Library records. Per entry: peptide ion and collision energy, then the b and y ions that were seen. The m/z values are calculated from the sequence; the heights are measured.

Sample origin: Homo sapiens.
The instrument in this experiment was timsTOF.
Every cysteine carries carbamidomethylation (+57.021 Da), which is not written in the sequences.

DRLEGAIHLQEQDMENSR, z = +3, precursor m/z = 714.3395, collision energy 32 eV
636.277	100	y5
755.405	59	b7
879.362	56	y7
1008.405	33	y8
1136.464	46	y9
1249.548	45	y10

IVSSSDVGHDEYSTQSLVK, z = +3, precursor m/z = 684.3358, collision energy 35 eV
213.160	14	b2
300.192	52	b3
359.265	88	y3
446.297	34	y4
574.356	47	y5
589.283	18	b6
645.286	56	b12++
653.817	38	y11++
675.404	30	y6
682.328	29	y12++
731.862	39	y13++
762.436	53	y7
789.376	66	y14++
832.892	39	y15++
846.871	43	b16++
876.408	32	y16++
919.924	100	y17++
925.499	22	y8
969.458	48	y18++
1054.542	11	y9
1169.568	17	y10
1306.627	28	y11
1363.649	25	y12

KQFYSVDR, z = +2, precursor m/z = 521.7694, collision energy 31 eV
290.146	30	y2
389.214	27	y3
404.229	27	b3
476.246	44	y4
567.293	41	b4
639.310	66	y5
654.325	26	b5
753.393	23	b6
786.378	100	y6
868.420	21	b7
914.437	28	y7

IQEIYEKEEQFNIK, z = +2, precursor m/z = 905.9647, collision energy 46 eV
242.150	100	b2
371.193	39	b3
374.240	41	y3
484.277	23	b4
647.340	45	b5
776.383	35	b6
907.452	74	y7
1033.520	78	b8
1162.563	21	b9
1290.621	7	b10

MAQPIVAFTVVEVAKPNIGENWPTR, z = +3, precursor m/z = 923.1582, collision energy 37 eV
331.143	100	b3
373.219	13	y3
428.196	12	b4
541.280	23	b5
640.349	17	b6
711.386	12	b7
792.945	48	b15++
955.510	43	y17++
1029.044	3	y18++
1064.563	31	y19++
1114.097	24	y20++
1170.639	25	y21++
1183.585	7	y10
1219.166	33	y22++
1318.713	21	y24++

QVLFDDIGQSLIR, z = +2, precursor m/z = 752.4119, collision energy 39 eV
288.203	85	y2
341.218	71	b3
488.319	34	y4
673.399	96	y6
718.341	88	b6
786.483	92	y7
901.510	100	y8
1016.505	95	b9
1016.537	74	y9
1163.605	77	y10
1216.621	62	b11
1276.690	27	y11

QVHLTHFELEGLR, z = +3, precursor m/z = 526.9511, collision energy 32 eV
345.224	50	y3
474.267	62	y4
500.764	65	y8++
579.325	48	b5
587.351	72	y5
676.359	100	y11++
716.384	44	b6
716.394	31	y6
863.452	50	b7
863.462	34	y7
1000.521	50	y8
1101.569	21	y9
1214.653	18	y10

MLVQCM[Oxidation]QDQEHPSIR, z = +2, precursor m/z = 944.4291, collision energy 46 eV
245.132	100	b2
375.235	64	y3
472.259	89	b4
472.288	94	y4
609.347	95	y5
632.289	79	b5
738.389	50	y6
779.325	63	b6

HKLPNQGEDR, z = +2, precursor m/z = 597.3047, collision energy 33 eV
290.146	47	y2
379.245	100	b3
590.341	70	b5
604.269	21	y5
718.311	61	y6
718.399	51	b6
815.364	99	y7
904.464	13	b8
928.448	85	y8
1056.543	40	y9

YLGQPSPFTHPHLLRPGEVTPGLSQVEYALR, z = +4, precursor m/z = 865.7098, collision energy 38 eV
277.155	23	b2
462.235	40	b4
613.304	39	b11++
646.320	34	b6
651.346	100	y5
750.414	49	y6
936.502	6	y17++
965.505	20	y8
1128.547	16	b10
1166.642	45	y21++
1232.663	16	y11
1235.172	45	y22++
1285.696	47	y23++
1407.756	36	y25++

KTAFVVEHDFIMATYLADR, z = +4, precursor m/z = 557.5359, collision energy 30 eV
361.183	100	y3
448.255	34	b4
456.751	54	b8++
474.267	77	y4
514.264	57	b9++
547.324	40	b5
587.798	50	b10++
637.330	58	y5
644.340	47	b11++
738.378	21	y6
745.379	29	b13++
775.435	74	b7
1027.521	14	b9
1174.589	21	b10
1287.673	19	b11